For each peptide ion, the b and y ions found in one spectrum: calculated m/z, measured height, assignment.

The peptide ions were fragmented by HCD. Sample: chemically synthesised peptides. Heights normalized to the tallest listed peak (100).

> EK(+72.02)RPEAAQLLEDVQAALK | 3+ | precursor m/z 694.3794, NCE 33
x 147.113, h 24, id y1
x 260.197, h 14, id y2
x 330.166, h 8, id b2
x 331.234, h 11, id y3
x 392.203, h 9, id b6++
x 402.271, h 24, id y4
x 427.722, h 17, id b7++
x 486.267, h 8, id b3
x 491.751, h 34, id b8++
x 530.330, h 13, id y5
x 548.293, h 17, id b9++
x 629.398, h 15, id y6
x 712.362, h 6, id b5
x 744.425, h 32, id y7
x 783.400, h 15, id b6
x 854.437, h 46, id b7
x 873.468, h 100, id y8
x 982.495, h 91, id b8
x 986.552, h 59, id y9
x 1095.579, h 39, id b9
x 1099.636, h 18, id y10

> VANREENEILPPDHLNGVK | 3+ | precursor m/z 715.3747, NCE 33
x 147.113, h 44, id y1
x 171.113, h 3, id b2
x 246.181, h 6, id y2
x 285.156, h 15, id b3
x 407.196, h 10, id b7++
x 440.238, h 17, id y8++
x 471.717, h 24, id b8++
x 488.764, h 73, id y9++
x 530.330, h 5, id y5
x 545.306, h 4, id y10++
x 667.389, h 12, id y6
x 699.342, h 6, id b6
x 813.385, h 11, id b7
x 879.468, h 33, id y8
x 942.428, h 89, id b8
x 976.521, h 100, id y9
x 1055.512, h 49, id b9
x 1089.605, h 13, id y10
x 1168.596, h 42, id b10

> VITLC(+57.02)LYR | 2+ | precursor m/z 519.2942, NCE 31
x 175.119, h 14, id y1
x 213.160, h 27, id b2
x 314.207, h 6, id b3
x 338.182, h 5, id y2
x 362.694, h 2, id y5++
x 451.266, h 7, id y3
x 469.760, h 1, id y7++
x 611.297, h 28, id y4
x 724.381, h 14, id y5
x 825.429, h 100, id y6
x 863.470, h 1, id b7
x 938.513, h 9, id y7

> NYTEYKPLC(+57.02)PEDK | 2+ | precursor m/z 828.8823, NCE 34
x 147.113, h 25, id y1
x 262.140, h 27, id y2
x 278.114, h 43, id b2
x 379.161, h 10, id b3
x 488.235, h 48, id y4
x 508.204, h 8, id b4
x 648.266, h 21, id y5
x 690.329, h 8, id y11++
x 858.403, h 100, id y7
x 986.498, h 20, id y8
x 1009.499, h 6, id b8
x 1149.561, h 19, id y9
x 1278.604, h 12, id y10
x 1379.651, h 22, id y11

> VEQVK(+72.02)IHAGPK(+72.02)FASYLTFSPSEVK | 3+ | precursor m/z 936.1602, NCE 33
x 147.113, h 28, id y1
x 229.118, h 45, id b2
x 246.181, h 21, id y2
x 357.177, h 55, id b3
x 375.224, h 9, id y3
x 456.245, h 14, id b4
x 559.309, h 100, id y5
x 646.341, h 66, id y6
x 656.361, h 9, id b5
x 738.374, h 12, id y13++
x 793.409, h 41, id y7
x 894.457, h 89, id y8
x 906.504, h 7, id b7
x 977.541, h 15, id b8
x 1007.536, h 43, id b17++
x 1007.541, h 43, id y9
x 1019.518, h 8, id y18++
x 1034.563, h 23, id b9
x 1170.604, h 21, id y10
x 1257.636, h 24, id y11
x 1328.673, h 17, id y12
x 1330.684, h 10, id b23++
x 1331.732, h 9, id b11
x 1475.742, h 8, id y13